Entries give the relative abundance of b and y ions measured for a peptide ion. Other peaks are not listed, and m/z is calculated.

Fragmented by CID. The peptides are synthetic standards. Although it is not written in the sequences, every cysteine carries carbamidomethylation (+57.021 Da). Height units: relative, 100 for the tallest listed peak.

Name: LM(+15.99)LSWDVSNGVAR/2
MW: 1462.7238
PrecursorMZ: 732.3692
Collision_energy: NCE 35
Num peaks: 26
246.156 6 y2
261.127 16 b2
302.164 1 y6++
345.224 2 y3
374.211 11 b3
402.246 9 y4
409.212 1 y8++
461.243 10 b4
502.251 3 y9++
516.289 20 y5
602.309 5 y11++
603.321 58 y6
647.322 11 b5
675.827 10 y12++
702.389 28 y7
762.349 9 b6
817.416 100 y8
861.417 19 b7
948.450 3 b8
1003.496 41 y9
1062.492 4 b9
1090.528 35 y10
1119.514 2 b10
1203.612 51 y11
1218.582 6 b11
1289.620 8 b12

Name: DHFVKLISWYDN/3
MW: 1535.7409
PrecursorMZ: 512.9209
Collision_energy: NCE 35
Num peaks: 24
200.584 1 b3++
248.088 4 y2
253.093 1 b2
314.166 2 b5++
370.708 1 b6++
400.162 4 b3
411.151 4 y3
427.250 72 b7++
470.766 10 b8++
499.230 8 b4
563.806 41 b9++
569.301 1 y9++
597.230 1 y4
627.325 1 b5
642.835 1 y10++
645.338 28 b10++
684.262 3 y5
702.851 100 b11++
711.364 1 y11++
740.409 1 b6
797.346 1 y6
853.493 1 b7
910.430 1 y7
1038.526 1 y8

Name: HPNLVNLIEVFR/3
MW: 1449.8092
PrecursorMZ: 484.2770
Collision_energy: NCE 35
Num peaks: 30
175.085 3 b3++
175.119 3 y1
211.132 1 y3++
235.119 1 b2
275.653 2 y4++
281.161 5 b5++
322.187 8 y2
332.195 15 y5++
338.182 5 b6++
349.162 1 b3
388.737 5 y6++
394.724 40 b7++
421.256 17 y3
445.758 6 y7++
451.266 100 b8++
462.246 8 b4
515.788 21 b9++
550.298 97 y4
561.314 7 b5
565.322 12 b10++
608.856 1 y10++
638.856 3 b11++
657.382 2 y11++
663.382 25 y5
675.357 17 b6
776.466 2 y6
788.441 35 b7
890.509 4 y7
901.525 3 b8
1030.568 1 b9

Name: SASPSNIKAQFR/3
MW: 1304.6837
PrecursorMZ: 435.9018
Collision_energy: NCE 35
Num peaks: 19
159.076 8 b2
175.119 1 y1
246.108 4 b3
261.145 1 y4++
322.187 1 y2
343.161 1 b4
393.211 1 b8++
428.730 1 b9++
430.193 54 b5
450.246 1 y3
482.272 1 y8++
530.799 30 y9++
566.293 4 b11++
574.315 100 y10++
609.833 1 y11++
649.378 1 y5
657.320 1 b7
785.415 1 b8
984.511 1 b10

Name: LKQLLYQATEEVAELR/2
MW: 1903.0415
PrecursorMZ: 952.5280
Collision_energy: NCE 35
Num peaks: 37
288.203 7 y2
370.245 6 b3
417.246 7 y3
483.329 10 b4
488.283 14 y4
509.264 1 y9++
530.313 1 b9++
573.293 1 y10++
587.351 13 y5
596.413 20 b5
654.825 1 y11++
659.356 2 b11++
711.367 3 y12++
716.394 20 y6
744.409 1 b13++
759.476 25 b6
808.930 4 b14++
831.938 6 y14++
845.436 18 y7
865.472 3 b15++
887.535 23 b7
895.986 13 y15++
946.484 18 y8
958.572 5 b8
1017.521 52 y9
1059.620 7 b9
1145.580 56 y10
1188.662 9 b10
1308.643 100 y11
1317.705 9 b11
1416.773 13 b12
1421.727 32 y12
1487.810 8 b13
1534.811 17 y13
1616.853 10 b14
1662.870 9 y14
1729.937 6 b15

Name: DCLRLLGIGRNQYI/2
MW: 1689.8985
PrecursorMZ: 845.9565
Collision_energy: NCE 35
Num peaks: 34
276.065 1 b2
295.165 1 y2
389.149 1 b3
423.224 1 y3
432.240 1 y7++
460.751 1 y8++
471.266 1 b8++
517.293 1 y9++
537.267 1 y4
545.250 2 b4
577.827 3 b10++
634.848 3 b11++
651.886 1 y11++
658.334 2 b5
693.368 1 y5
698.878 3 b12++
708.428 3 y12++
750.389 5 y6
771.418 7 b6
780.409 8 b13++
788.443 100 y13++
828.440 6 b7
863.473 1 y7
920.495 8 y8
941.524 6 b8
998.545 2 b9
1033.579 4 y9
1146.663 6 y10
1154.646 1 b10
1268.689 1 b11
1302.764 1 y11
1396.748 1 b12
1415.848 1 y12
1559.811 1 b13

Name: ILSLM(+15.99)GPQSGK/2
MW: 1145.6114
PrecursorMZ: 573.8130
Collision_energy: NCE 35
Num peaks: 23
204.134 3 y2
227.175 19 b2
287.153 1 y6++
291.166 14 y3
314.207 9 b3
360.671 5 y7++
417.213 3 y8++
419.225 2 y4
427.292 5 b4
460.729 42 y9++
516.278 9 y5
517.271 18 y10++
573.299 1 y6
574.327 1 b5
631.348 3 b6
720.334 34 y7
728.401 1 b7
833.419 13 y8
856.460 10 b8
920.451 100 y9
943.492 4 b9
1000.513 2 b10
1033.535 3 y10

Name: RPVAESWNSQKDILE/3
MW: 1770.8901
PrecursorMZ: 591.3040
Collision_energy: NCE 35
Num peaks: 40
177.118 1 b3++
212.637 1 b4++
254.161 1 b2
261.145 9 y2
277.158 1 b5++
309.179 1 y5++
320.674 1 b6++
353.230 1 b3
373.208 1 y6++
374.229 1 y3
413.714 1 b7++
416.724 2 y7++
424.267 1 b4
470.735 7 b8++
473.746 2 y8++
489.255 2 y4
514.251 4 b9++
553.309 3 b5
566.785 1 y9++
578.281 3 b10++
610.301 1 y10++
617.350 2 y5
640.341 1 b6
642.328 3 b11++
699.842 6 b12++
710.341 1 y12++
745.409 2 y6
756.384 100 b13++
759.875 1 y13++
808.402 1 y14++
812.926 97 b14++
826.421 3 b7
832.441 3 y7
940.464 1 b8
946.484 1 y8
1027.496 1 b9
1132.563 1 y9
1155.554 1 b10
1219.595 1 y10
1283.649 1 b11

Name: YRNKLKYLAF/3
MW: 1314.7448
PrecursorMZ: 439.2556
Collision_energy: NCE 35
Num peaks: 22
166.086 12 y1
237.123 2 y2
281.658 1 b4++
320.172 1 b2
321.186 1 y5++
338.200 2 b5++
350.207 1 y3
377.729 1 y6++
402.248 1 b6++
434.215 1 b3
483.780 1 b7++
498.797 1 y8++
513.271 1 y4
540.322 7 b8++
562.310 4 b4
575.840 100 b9++
641.366 2 y5
675.394 1 b5
754.450 1 y6
803.489 1 b6
966.552 1 b7
996.588 1 y8

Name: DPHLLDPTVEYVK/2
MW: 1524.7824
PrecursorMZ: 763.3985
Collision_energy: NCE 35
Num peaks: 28
246.181 1 y2
346.174 1 b6++
350.146 1 b3
409.245 1 y3
418.232 1 y7++
445.224 1 b8++
463.230 1 b4
532.287 1 y9++
538.287 1 y4
559.280 1 b10++
576.314 4 b5
588.829 1 y10++
637.356 1 y5
640.812 1 b11++
657.359 62 y11++
691.341 2 b6
705.885 100 y12++
738.403 1 y6
788.394 1 b7
835.456 7 y7
950.483 5 y8
988.510 1 b9
1063.567 7 y9
1117.552 1 b10
1176.651 3 y10
1280.616 1 b11
1313.710 1 y11
1379.684 1 b12

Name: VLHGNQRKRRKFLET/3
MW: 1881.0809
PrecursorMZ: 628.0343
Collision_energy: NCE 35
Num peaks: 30
213.160 7 b2
249.108 1 y2
261.145 1 b5++
319.181 1 y5++
350.219 33 b3
362.192 1 y3
403.225 1 b7++
407.240 5 b4
467.272 1 b8++
475.283 11 y7++
509.261 5 y4
521.283 11 b5
539.330 28 y8++
545.323 100 b9++
617.381 29 y9++
623.374 8 b10++
637.356 14 y5
681.410 4 y10++
687.421 22 b11++
738.431 8 y11++
760.955 5 b12++
766.942 99 y12++
793.457 15 y6
805.443 15 b7
835.471 98 y13++
882.019 9 b14++
892.014 10 y14++
933.538 3 b8
949.558 2 y7
1077.653 1 y8

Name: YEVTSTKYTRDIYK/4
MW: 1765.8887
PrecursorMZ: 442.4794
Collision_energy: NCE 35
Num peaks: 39
147.113 2 y1
212.134 1 y3++
232.134 1 y5+++
269.647 1 y4++
293.113 10 b2
310.176 1 y2
320.171 1 y7+++
347.698 1 y5++
392.182 2 b3
396.552 1 y9+++
398.222 1 y6++
405.206 1 b7++
410.544 1 b10+++
423.260 5 y3
425.563 3 y10+++
448.886 1 b11+++
459.245 10 y11+++
479.753 2 y7++
486.581 8 b12+++
486.737 8 b8++
492.268 100 y12+++
535.282 19 y13+++
537.261 1 b9++
538.287 1 y4
543.801 1 y8++
580.261 1 b5
594.325 2 y9++
615.312 1 b10++
637.841 6 y10++
672.825 1 b11++
681.309 1 b6
688.364 6 y11++
694.388 1 y5
729.367 2 b12++
795.436 1 y6
802.420 1 y13++
809.404 1 b7
958.499 1 y7
1229.616 1 b10

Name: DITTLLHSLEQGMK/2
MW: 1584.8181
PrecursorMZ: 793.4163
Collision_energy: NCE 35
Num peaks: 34
229.118 1 b2
278.153 1 y2
330.166 2 b3
335.175 7 y3
431.214 5 b4
441.240 3 b8++
463.233 15 y4
465.229 4 y8++
521.771 4 y9++
544.298 13 b5
562.303 2 b10++
578.313 6 y10++
592.276 13 y5
626.333 2 b11++
628.837 17 y11++
654.843 5 b12++
657.382 16 b6
679.361 31 y12++
705.360 15 y6
720.364 2 b13++
735.903 21 y13++
794.441 1 b7
881.473 10 b8
929.451 100 y8
994.557 7 b9
1042.535 67 y9
1123.599 20 b10
1155.619 19 y10
1251.658 9 b11
1256.667 7 y11
1308.679 8 b12
1357.714 7 y12
1439.720 14 b13
1470.798 1 y13

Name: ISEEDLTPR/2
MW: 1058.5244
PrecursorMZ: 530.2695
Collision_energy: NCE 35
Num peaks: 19
175.119 4 y1
201.123 23 b2
272.172 73 y2
301.169 1 y5++
330.166 3 b3
365.690 1 y6++
373.219 90 y3
430.211 15 y7++
459.209 17 b4
473.727 12 y8++
486.303 28 y4
574.235 22 b5
601.330 44 y5
687.320 31 b6
730.373 53 y6
788.367 18 b7
859.416 100 y7
885.420 1 b8
946.448 51 y8